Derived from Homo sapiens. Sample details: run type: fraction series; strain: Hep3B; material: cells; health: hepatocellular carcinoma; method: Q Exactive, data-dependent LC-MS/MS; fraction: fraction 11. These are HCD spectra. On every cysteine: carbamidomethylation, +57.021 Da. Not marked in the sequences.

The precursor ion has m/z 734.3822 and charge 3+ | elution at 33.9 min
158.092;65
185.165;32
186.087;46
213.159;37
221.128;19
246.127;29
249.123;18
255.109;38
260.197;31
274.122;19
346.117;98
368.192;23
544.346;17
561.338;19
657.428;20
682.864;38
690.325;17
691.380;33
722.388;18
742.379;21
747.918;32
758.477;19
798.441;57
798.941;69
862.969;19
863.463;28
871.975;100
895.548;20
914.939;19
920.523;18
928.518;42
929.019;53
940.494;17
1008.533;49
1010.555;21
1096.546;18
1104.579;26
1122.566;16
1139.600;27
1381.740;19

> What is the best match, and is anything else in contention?
NACLFTINKEDHTLGNIIK
How sure: near certain, 99%
Also possible: none

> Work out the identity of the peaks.
* 158.092 = a(2)
* 186.087 = b(2)
* 221.128 = FT-CO internal
* 246.127 = CL-CO internal
* 249.123 = FT internal
* 260.197 = y(2)
* 274.122 = CL internal
* 346.117 = b(3)
* 544.346 = y(5)
* 657.428 = y(6)
* 682.864 = y(12)-NH3++
* 691.380 = y(12)++
* 747.918 = y(13)++
* 758.477 = y(7)
* 798.441 = y(14)++
* 798.941 = y(14)++ isotope
* 862.969 = y(15)-H2O++
* 863.463 = y(15)-NH3++
* 871.975 = y(15)++
* 914.939 = b(16)++
* 928.518 = y(16)++
* 929.019 = y(16)++ isotope
* 1008.533 = y(17)++
* 1010.555 = y(9)
* 1139.600 = y(10)
* 1381.740 = y(12)